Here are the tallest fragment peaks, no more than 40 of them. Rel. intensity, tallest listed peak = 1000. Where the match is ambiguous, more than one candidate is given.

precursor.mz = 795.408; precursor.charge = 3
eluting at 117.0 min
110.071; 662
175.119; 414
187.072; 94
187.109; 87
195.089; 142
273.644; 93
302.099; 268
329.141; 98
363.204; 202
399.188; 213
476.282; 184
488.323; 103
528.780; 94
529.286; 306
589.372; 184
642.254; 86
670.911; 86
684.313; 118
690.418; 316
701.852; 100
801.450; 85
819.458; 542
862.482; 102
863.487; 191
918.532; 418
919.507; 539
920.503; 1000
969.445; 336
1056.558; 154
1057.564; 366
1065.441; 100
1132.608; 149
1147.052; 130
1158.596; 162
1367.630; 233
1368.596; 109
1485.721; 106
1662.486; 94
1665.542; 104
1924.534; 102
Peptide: VNDFVAHGEPSVDVVETLISTR, 99%
Modified residues: none | Molecular formula: C104H166N28O36 | Explained intensity: 50% | Cleavages seen: 11 of 21 | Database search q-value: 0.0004 | Protein match: Large ribosomal subunit protein uL30 (rpl30, A0A8T5CUY6) | Protein's organism: Haloferax volcanii | Measured neutral mass: 2383.202 Da | Order not fixed by the main ion series: V1-D3, F4-E9, P10-V12, S20-T21
Peak annotations:
mz,ion
175.119,y1
363.204,y3
476.282,y4
589.372,y5
690.418,y6
819.458,y7
918.532,y8
1132.608,y10
329.141,b3
969.445,b9
1367.630,b13
684.313,b13 2+
801.450,y7-H2O
187.072,internal GE
187.109,internal SV
195.089,internal HG
399.188,internal PSVD
110.071,immonium H

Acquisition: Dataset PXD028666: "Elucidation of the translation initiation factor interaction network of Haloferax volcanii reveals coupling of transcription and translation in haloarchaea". The material is from Haloferax volcanii. The study maps the protein-protein interaction network of archaeal translation initiation factors and RNA polymerase subunits in Haloferax volcanii. N-terminally His6-tagged baits were overproduced in deletion or wild-type strains, affinity isolated under high salt, and co-isolated proteins identified by LC-MS/MS, with DHFR-overproducing and empty-vector strains as negative controls, in three biological replicates. Experimental condition: material: cytoplasmic extract, nickel affinity eluate; extract: His6-tag co-affinity isolation, tryptic digest. Enzymatic digestion was performed using trypsin. How were the spectra acquired? On LTQ Orbitrap Velos, using HCD.